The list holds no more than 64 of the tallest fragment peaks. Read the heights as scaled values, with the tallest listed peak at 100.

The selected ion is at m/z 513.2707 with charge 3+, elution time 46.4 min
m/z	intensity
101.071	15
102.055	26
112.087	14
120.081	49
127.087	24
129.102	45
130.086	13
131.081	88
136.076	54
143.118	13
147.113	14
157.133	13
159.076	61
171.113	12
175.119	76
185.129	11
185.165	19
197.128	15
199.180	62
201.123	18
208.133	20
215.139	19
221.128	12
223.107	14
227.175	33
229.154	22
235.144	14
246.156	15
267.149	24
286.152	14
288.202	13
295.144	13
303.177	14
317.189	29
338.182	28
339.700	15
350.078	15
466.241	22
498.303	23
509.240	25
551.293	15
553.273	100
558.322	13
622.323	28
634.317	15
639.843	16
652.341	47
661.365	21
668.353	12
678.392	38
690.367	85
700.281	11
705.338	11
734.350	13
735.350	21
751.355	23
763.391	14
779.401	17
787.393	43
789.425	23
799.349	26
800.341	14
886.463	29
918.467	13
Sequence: SATLREEVVSYQR (confident, 99%)
Precursor error: +0.4 ppm; Share of listed intensity explained: 42%; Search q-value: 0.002
Identified fragments:
y1	175.119
y2	303.177
y3	466.241
y4	553.273
y5	652.341
y10 2+	639.843
y11 2+	690.367
b2	159.076
b7	787.393
b8	886.463
y2-NH3	286.152
a2	131.081
immonium Q	101.071
immonium E	102.055
immonium R-NH3	112.087
immonium Y	136.076

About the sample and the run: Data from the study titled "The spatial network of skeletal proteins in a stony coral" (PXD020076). Derived from Stylophora pistillata. The sample: material: skeleton (cleaned skeletal powder); treatment: BS3 cross-linking; extract: EDTA-insoluble skeletal organic matrix. Digestion protease: trypsin. Which instrument? Q Exactive HF.